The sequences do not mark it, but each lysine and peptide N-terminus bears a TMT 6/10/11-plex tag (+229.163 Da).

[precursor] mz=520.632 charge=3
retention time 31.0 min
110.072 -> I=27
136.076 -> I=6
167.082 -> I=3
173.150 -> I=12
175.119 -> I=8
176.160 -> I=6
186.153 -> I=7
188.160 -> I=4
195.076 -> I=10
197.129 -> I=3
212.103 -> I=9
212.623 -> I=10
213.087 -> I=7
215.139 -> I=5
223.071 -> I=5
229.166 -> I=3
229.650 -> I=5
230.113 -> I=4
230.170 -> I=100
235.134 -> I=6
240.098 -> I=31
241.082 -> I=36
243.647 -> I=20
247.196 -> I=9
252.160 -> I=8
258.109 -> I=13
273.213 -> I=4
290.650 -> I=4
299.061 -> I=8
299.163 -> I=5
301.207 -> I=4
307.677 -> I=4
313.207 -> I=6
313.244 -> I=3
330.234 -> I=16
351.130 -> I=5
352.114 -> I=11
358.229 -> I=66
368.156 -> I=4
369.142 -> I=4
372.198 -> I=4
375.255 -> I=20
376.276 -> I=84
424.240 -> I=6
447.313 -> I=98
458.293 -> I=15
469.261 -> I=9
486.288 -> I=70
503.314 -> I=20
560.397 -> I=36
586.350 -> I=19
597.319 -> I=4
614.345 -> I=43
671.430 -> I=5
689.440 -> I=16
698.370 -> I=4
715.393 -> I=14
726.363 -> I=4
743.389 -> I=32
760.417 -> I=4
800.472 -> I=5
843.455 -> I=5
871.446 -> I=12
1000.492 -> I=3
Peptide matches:
- QQQEQELAK (0.99)
Modified residues: only the fixed ones | Formula: C61[13C]8H116N16[15N]2O22 | Matched intensity: 68% | Bonds covered: 8 of 8 | Stretches of unproven order: none
Fragment ions:
| m/z | ion |
|---|---|
| 376.276 | y(1) |
| 447.313 | y(2) |
| 560.397 | y(3) |
| 689.440 | y(4) |
| 358.229 | b(1) |
| 486.288 | b(2) |
| 614.345 | b(3) |
| 743.389 | b(4) |
| 871.446 | b(5) |
| 1000.492 | b(6) |
| 671.430 | y(4)-H2O |
| 800.472 | y(5)-NH3 |
| 469.261 | b(2)-NH3 |
| 597.319 | b(3)-NH3 |
| 726.363 | b(4)-NH3 |
| 330.234 | a(1) |
| 458.293 | a(2) |
| 586.350 | a(3) |
| 715.393 | a(4) |
| 843.455 | a(5) |
| 230.113 | internal QE-CO |
| 240.098 | internal QE-H2O |
| 258.109 | internal QE |
| 230.170 | whole tag |

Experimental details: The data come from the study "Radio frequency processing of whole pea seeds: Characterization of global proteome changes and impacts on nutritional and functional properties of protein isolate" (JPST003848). Sample from Lathyrus oleraceus subsp. oleraceus. Sample conditions: material: seed protein isolate. Digestion enzyme: trypsin. Precursors were fragmented using HCD; instrument: Q Exactive.